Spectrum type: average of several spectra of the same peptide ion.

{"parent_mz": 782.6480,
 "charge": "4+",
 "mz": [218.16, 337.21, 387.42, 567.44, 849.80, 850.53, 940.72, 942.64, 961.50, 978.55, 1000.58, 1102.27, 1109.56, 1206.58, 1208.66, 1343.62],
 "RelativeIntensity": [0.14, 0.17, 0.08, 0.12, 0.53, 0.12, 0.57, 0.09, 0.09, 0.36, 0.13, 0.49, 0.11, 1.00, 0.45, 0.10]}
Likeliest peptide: N[Deamidated]GPLQAMLVAHDGPVLGLHPMFGPDSGSLAK
How sure: 0.90
Competing matches: none in contention
Monoisotopic mass: 3126.5631 Da | Intensity explained: 80% | Bonds covered: 9 of 30 | Taxon: Escherichia coli
Labelled peaks: 218.16 [y2], 567.44 [b11^2], 849.80 [y25^3], 850.53 [b25-17^3 or b25-18^3], 940.72 [y19^2], 961.50 [b19^2 or y10-17], 978.55 [y10], 1102.27 [y22^2], 1109.56 [y11], 1206.58 [y12], 1343.62 [y13]

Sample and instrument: The origin of the sample is Escherichia coli. Precursors were fragmented using HCD. Low-resolution MS/MS; allow 0.5 m/z on fragment masses.